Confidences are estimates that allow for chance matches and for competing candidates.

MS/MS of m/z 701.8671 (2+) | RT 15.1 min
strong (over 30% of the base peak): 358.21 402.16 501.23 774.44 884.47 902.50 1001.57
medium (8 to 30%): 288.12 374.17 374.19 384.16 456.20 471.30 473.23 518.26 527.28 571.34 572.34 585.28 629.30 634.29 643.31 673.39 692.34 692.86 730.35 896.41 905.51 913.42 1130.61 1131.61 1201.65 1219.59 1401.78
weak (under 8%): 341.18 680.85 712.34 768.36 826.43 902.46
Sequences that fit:
- (+57.02)-GSAEVQTTTLPNK: moderate, 75%
Measured neutral mass: 1401.720 Da
Fragment matches: 358.21 y3 | 774.44 y7 | 902.50 y8 | 1001.57 y9 | 402.16 b4 | 501.23 b5 | 884.47 y8-18 | 1201.65 y11 | 471.30 y4 | 1131.61 y10 isotope | 572.34 y5 | 1130.61 y10 | 629.30 b6 | 730.35 b7 | 673.39 y6 | 384.16 b4-18 | 288.12 internal SAE | 692.86 precursor-18(2+) | 341.18 y3-17 | 712.34 b7-18

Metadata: Peptides were generated by digestion with trypsin. Recorded on timsTOF Pro.